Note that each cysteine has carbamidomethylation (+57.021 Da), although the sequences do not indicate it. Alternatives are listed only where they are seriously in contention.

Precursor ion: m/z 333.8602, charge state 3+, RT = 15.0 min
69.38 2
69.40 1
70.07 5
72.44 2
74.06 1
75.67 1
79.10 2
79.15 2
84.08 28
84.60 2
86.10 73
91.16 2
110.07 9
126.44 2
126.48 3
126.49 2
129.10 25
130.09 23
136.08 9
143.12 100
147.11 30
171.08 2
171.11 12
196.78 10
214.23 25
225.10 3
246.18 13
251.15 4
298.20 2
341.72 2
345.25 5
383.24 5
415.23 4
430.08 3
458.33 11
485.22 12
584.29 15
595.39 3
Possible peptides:
#1 GLM(+15.99)SHLVVK (99%)
Modifications: oxidation on M3; Calculated monoisotopic mass: 998.5583 Da; Organism: Sordaria macrospora; Stretches of unproven order: G1-L2
Identified fragments:
ion	m/z
y1++	74.06
immonium K-NH3	84.08
immonium L/I	86.10
immonium H	110.07
y1-H2O+	129.10
y1-NH3+	130.09
a2+	143.12
y1+	147.11
b2+	171.11
int SH	225.10
y2+	246.18
int HL	251.15
y5++	298.20
y6++	341.72
y3+	345.25
y7-CH4SO++	383.24
y7++	415.23
y4+	458.33
int LM(+15.99)SH	485.22
y5+	595.39

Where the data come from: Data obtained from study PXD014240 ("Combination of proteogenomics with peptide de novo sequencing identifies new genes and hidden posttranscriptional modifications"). The material is from Sordaria macrospora. Sample conditions: strain: R19027 (wild type); genotype: wild type; genome: PRJNA391581; material: mycelium; time: 7 days; medium: BMM liquid medium; method: trypsin digestion, pH 8. Proteins were proteolysed with trypsin.